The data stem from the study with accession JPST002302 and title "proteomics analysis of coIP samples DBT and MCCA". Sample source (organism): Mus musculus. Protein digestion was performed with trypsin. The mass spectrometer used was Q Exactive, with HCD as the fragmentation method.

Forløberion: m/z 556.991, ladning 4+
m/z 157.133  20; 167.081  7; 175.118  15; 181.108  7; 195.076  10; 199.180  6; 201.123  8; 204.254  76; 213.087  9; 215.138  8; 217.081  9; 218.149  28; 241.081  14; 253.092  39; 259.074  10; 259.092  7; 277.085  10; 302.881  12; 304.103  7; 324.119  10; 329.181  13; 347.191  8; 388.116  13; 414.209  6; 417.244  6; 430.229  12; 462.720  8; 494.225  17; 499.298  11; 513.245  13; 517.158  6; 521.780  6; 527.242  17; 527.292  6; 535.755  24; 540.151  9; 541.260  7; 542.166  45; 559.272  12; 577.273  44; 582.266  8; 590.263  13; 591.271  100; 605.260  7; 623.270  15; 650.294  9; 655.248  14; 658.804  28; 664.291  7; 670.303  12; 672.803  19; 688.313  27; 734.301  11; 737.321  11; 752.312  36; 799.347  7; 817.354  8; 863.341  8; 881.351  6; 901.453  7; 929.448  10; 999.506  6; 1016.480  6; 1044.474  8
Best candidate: not identified